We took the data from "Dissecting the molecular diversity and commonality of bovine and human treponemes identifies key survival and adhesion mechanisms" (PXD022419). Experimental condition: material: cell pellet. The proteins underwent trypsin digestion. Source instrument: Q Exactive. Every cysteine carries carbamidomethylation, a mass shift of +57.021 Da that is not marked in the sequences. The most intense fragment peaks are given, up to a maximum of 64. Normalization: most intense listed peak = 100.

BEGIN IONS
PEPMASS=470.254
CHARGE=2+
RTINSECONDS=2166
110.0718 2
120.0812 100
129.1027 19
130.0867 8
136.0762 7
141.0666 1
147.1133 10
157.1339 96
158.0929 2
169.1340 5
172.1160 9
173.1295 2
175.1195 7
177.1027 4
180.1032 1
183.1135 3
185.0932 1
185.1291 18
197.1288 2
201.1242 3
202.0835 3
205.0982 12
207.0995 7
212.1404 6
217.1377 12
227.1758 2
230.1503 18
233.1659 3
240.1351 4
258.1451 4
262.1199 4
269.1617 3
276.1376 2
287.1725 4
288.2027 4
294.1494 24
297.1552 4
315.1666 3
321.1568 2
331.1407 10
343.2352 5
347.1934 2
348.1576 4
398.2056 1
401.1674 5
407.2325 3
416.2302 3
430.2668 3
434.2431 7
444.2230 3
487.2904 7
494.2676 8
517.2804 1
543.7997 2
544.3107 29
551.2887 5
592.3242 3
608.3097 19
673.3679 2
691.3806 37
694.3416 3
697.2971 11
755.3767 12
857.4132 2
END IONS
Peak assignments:
- y1 +K, 147.1133
- y2 +M(+15.99), 294.1494
- y3 +I, 407.2325
- y4 +S, 494.2676
- y5 +G, 551.2887
- y6 +G, 608.3097
- y7 +F, 755.3767
- b2 +AI, 185.1291
- y1-H2O, 129.1027
- y1-NH3, 130.0867
- y2-CH4SO, 230.1503
- y2-H2O, 276.1376
- y3-CH4SO, 343.2352
- y4-CH4SO, 430.2668
- y5-CH4SO, 487.2904
- y6-CH4SO, 544.3107
- y7-CH4SO, 691.3806
- a2, 157.1339
- internal-SI-CO, 173.1295
- internal-FG-CO, 177.1027
- internal-SI-H2O, 183.1135
- internal-SI, 201.1242
- internal-GGS, 202.0835
- internal-FG, 205.0982
- internal-GSI-H2O, 240.1351
- internal-GSI, 258.1451
- internal-FGG, 262.1199
- internal-GGSI, 315.1666
- internal-SIM(+15.99), 348.1576
- imm(F), 120.0812
Match: AIFGGSIM(+15.99)K [99%]
Molecular formula: C42H70N10O12S
Theoretical neutral mass: 938.4895 Da
Share of listed intensity explained: 77%
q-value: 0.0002
Order not fixed by the main ion series: A1-I2